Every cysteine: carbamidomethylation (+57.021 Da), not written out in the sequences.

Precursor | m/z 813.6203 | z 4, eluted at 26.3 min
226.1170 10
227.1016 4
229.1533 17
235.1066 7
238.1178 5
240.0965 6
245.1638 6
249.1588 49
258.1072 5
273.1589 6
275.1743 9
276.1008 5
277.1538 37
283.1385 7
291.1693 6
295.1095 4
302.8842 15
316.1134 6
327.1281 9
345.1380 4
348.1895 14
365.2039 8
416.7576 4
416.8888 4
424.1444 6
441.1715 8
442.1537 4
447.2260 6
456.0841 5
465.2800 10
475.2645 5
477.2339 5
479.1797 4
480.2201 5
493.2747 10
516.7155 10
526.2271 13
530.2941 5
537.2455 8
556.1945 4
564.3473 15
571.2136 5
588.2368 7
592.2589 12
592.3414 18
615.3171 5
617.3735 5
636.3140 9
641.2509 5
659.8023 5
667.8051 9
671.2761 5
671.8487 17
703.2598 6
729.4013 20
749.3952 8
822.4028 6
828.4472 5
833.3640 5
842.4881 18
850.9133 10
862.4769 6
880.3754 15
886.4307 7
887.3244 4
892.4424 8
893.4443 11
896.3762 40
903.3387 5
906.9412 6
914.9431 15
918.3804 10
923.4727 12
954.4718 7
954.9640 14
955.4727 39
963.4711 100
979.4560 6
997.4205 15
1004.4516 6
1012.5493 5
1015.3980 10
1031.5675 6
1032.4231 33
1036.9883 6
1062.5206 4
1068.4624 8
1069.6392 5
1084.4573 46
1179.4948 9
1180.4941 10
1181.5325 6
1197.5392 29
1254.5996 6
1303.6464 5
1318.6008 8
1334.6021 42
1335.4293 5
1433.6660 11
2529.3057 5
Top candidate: IYAEDPDNNFM(+15.99)PGAGPLVHLSTPSADM(+31.99)STR
Est. probability: 0.80
Not ruled out: something unlisted [0.20]
Neutral mass: 3250.452 Da
Peaks accounted for: 226.1170 (internal PGA); 235.1066 (internal YA); 249.1588 (a2); 277.1538 (b2); 283.1385 (internal PGAG); 295.1095 (internal FM(+15.99)); 316.1134 (internal AED); 327.1281 (internal PDN); 348.1895 (b3); 441.1715 (internal PDNN); 442.1537 (internal DPDN); 477.2339 (b4); 493.2747 (internal PGAGPL); 526.2271 (y4); 588.2368 (internal PDNNF); 592.2589 (b5); 641.2509 (y5); 667.8051 (y12++); 822.4028 (y15++); 850.9133 (y16++); 886.4307 (y17++); 896.3762 (y8); 914.9431 (y18++); 918.3804 (b8); 954.4718 (y19-H2O++); 954.9640 (y19-NH3++); 963.4711 (y19++); 997.4205 (y9); 1015.3980 (b9-NH3); 1032.4231 (b9); 1036.9883 (y20++); 1084.4573 (y10); 1179.4948 (b10); 1180.4941 (b10 isotope); 1197.5392 (y11); 1334.6021 (y12); 1433.6660 (y13)

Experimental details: The sample derives from Mus musculus. Conditions of this sample: genotype: wild type; treatment: anti-MCCA antibody pull-down. Digestion was done with trypsin. Acquisition details: instrument Q Exactive, fragmentation HCD.